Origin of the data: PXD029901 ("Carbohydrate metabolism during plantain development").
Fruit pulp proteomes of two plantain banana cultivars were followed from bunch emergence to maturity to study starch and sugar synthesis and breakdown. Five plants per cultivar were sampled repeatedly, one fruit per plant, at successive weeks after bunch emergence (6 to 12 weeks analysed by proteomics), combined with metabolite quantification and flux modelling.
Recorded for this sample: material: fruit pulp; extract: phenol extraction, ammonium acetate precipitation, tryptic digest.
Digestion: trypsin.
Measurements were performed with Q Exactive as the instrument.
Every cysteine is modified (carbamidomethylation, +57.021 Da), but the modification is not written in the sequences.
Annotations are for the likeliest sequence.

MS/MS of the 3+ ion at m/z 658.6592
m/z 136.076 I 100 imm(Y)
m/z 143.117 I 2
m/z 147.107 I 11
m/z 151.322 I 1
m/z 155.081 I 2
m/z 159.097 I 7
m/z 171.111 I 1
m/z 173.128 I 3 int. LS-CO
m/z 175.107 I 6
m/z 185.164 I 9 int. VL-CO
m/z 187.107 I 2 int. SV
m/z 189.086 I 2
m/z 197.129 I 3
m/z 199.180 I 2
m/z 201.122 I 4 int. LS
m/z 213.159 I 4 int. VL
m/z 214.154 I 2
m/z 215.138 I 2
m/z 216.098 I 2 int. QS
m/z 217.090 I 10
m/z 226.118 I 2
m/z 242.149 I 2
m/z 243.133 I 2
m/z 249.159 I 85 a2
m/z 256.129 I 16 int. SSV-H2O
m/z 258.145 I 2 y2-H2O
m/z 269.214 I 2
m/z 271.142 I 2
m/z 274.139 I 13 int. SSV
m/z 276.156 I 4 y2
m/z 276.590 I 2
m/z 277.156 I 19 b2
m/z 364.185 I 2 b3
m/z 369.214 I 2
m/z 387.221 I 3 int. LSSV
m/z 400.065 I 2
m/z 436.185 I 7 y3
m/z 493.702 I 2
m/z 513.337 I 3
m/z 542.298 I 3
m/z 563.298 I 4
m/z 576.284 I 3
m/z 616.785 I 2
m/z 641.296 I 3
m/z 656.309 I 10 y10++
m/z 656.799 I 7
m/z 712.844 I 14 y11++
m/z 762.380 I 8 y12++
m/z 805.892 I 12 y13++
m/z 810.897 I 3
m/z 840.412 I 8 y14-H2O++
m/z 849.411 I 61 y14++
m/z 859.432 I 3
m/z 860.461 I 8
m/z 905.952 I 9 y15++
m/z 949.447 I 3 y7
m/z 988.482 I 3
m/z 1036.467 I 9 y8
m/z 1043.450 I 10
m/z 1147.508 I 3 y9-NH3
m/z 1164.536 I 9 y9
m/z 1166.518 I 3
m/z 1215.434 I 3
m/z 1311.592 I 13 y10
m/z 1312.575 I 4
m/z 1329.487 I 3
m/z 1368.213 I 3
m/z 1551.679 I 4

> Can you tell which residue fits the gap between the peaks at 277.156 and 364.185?
Measured gap 87.029 versus residue mass 87.032: a match to serine (S).

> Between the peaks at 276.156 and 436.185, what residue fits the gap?
The gap is 160.029, which matches cysteine (C) with carbamidomethylation, residue mass 160.031.

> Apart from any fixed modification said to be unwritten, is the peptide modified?
No modifications to list.

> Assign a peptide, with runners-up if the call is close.
YLSSVLFQSIRDECEK [very strong, 99%]